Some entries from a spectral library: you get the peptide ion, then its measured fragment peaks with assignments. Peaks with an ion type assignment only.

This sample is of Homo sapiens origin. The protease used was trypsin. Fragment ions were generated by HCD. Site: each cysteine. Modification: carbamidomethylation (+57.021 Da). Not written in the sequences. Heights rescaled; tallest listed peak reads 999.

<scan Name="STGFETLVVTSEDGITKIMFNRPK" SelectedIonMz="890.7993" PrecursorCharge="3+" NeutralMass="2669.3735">
<ions>
  <Peak mz="120.081" intensity="723" assignment="imm(F)"/>
  <Peak mz="129.103" intensity="166" assignment="y1-H2O"/>
  <Peak mz="147.113" intensity="55" assignment="y1"/>
  <Peak mz="161.092" intensity="80" assignment="a2"/>
  <Peak mz="171.076" intensity="420" assignment="b2-H2O"/>
  <Peak mz="177.103" intensity="408" assignment="internal-GF-CO"/>
  <Peak mz="187.144" intensity="82" assignment="internal-TL-CO"/>
  <Peak mz="189.088" intensity="279" assignment="b2"/>
  <Peak mz="201.123" intensity="76" assignment="internal-VT"/>
  <Peak mz="205.098" intensity="230" assignment="internal-GF"/>
  <Peak mz="213.088" intensity="208" assignment="internal-ET-H2O"/>
  <Peak mz="215.139" intensity="176" assignment="internal-TL"/>
  <Peak mz="228.098" intensity="662" assignment="b3-H2O"/>
  <Peak mz="230.150" intensity="72" assignment="internal-TK"/>
  <Peak mz="231.097" intensity="99" assignment="internal-ET"/>
  <Peak mz="244.166" intensity="166" assignment="y2"/>
  <Peak mz="246.109" intensity="156" assignment="b3"/>
  <Peak mz="277.119" intensity="235" assignment="internal-FE"/>
  <Peak mz="314.207" intensity="62" assignment="internal-TLV"/>
  <Peak mz="332.108" intensity="61" assignment="internal-SED"/>
  <Peak mz="334.142" intensity="58" assignment="internal-GFE"/>
  <Peak mz="375.167" intensity="58" assignment="b4-H2O"/>
  <Peak mz="400.266" intensity="67" assignment="y3"/>
  <Peak mz="433.155" intensity="61" assignment="internal-TSED"/>
  <Peak mz="435.188" intensity="66" assignment="internal-TGFE"/>
  <Peak mz="443.252" intensity="55" assignment="internal-ETLV"/>
  <Peak mz="514.313" intensity="193" assignment="y4"/>
  <Peak mz="567.824" intensity="80" assignment="y9^2"/>
  <Peak mz="605.253" intensity="75" assignment="b6-H2O"/>
  <Peak mz="644.365" intensity="60" assignment="y11-NH3^2"/>
  <Peak mz="652.876" intensity="491" assignment="y11^2"/>
  <Peak mz="661.380" intensity="532" assignment="y5"/>
  <Peak mz="710.396" intensity="181" assignment="y12^2"/>
  <Peak mz="718.344" intensity="184" assignment="b7-H2O"/>
  <Peak mz="736.355" intensity="52" assignment="b7"/>
  <Peak mz="775.403" intensity="62" assignment="y6-NH3"/>
  <Peak mz="792.423" intensity="780" assignment="y6"/>
  <Peak mz="818.428" intensity="234" assignment="y14^2"/>
  <Peak mz="868.952" intensity="589" assignment="y15^2"/>
  <Peak mz="888.485" intensity="60" assignment="y7-NH3"/>
  <Peak mz="905.510" intensity="616" assignment="y7"/>
  <Peak mz="909.484" intensity="145" assignment="y16-H2O^2"/>
  <Peak mz="909.983" intensity="181" assignment="y16-NH3^2"/>
  <Peak mz="918.491" intensity="955" assignment="y16^2"/>
  <Peak mz="959.522" intensity="163" assignment="y17-NH3^2"/>
  <Peak mz="968.024" intensity="999" assignment="y17^2"/>
  <Peak mz="1016.561" intensity="77" assignment="y8-NH3"/>
  <Peak mz="1024.578" intensity="392" assignment="y18^2"/>
  <Peak mz="1033.602" intensity="249" assignment="y8"/>
  <Peak mz="1066.085" intensity="76" assignment="y19-H2O^2"/>
  <Peak mz="1075.086" intensity="547" assignment="y19^2"/>
  <Peak mz="1117.613" intensity="69" assignment="y9-NH3"/>
  <Peak mz="1131.089" intensity="57" assignment="y20-NH3^2"/>
  <Peak mz="1134.651" intensity="569" assignment="y9"/>
  <Peak mz="1139.598" intensity="295" assignment="y20^2"/>
  <Peak mz="1213.152" intensity="59" assignment="y21^2"/>
  <Peak mz="1241.655" intensity="207" assignment="y22^2"/>
  <Peak mz="1304.756" intensity="499" assignment="y11"/>
  <Peak mz="1419.782" intensity="179" assignment="y12"/>
  <Peak mz="1736.916" intensity="207" assignment="y15"/>
</ions>
</scan>
Posterior probability: 99%